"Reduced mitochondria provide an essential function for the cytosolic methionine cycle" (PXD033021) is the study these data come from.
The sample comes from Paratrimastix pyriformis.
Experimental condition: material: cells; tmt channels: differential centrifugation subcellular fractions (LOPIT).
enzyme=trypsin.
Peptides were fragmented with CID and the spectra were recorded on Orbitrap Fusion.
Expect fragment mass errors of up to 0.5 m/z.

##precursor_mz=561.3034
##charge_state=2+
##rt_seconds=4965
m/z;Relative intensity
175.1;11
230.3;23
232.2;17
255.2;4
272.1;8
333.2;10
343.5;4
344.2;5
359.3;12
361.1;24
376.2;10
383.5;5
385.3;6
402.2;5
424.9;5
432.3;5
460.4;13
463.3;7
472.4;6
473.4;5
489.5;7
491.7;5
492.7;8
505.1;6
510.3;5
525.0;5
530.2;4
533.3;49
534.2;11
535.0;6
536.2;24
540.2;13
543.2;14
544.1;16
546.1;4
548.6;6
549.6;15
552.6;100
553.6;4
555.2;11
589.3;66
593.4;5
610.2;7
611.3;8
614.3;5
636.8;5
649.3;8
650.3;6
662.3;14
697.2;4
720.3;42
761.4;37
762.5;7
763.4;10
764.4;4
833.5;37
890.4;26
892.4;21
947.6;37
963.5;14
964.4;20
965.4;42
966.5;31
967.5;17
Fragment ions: 552.6 is precursor-H2O++, 589.3 is b3, 533.3 is y4, 720.3 is b4, 947.6 is b6, 761.4 is y6, 833.5 is b5, 361.1 is b1, 662.3 is y5, 460.4 is b2, 534.2 is y4 13C, 175.1 is y1, 333.2 is a1, 272.1 is y2-NH3, 762.5 is y6 13C, 432.3 is a2, 402.2 is y3
Shortlist:
- [TMT6plex]-MVEMLNR, probability 99%
Molecular formula: C44[13C]4H85N12[15N]O13S2 | Calculated mass: 1120.5936 Da | Precursor mass error: -1.2 ppm | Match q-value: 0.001 | Protein match: GDP-L-fucose synthase (PAPYR_10347, A0ABQ8U7X3) | Protein positions: 153-159 | Measured neutral mass: 1120.592 Da | Stretches of unproven order: none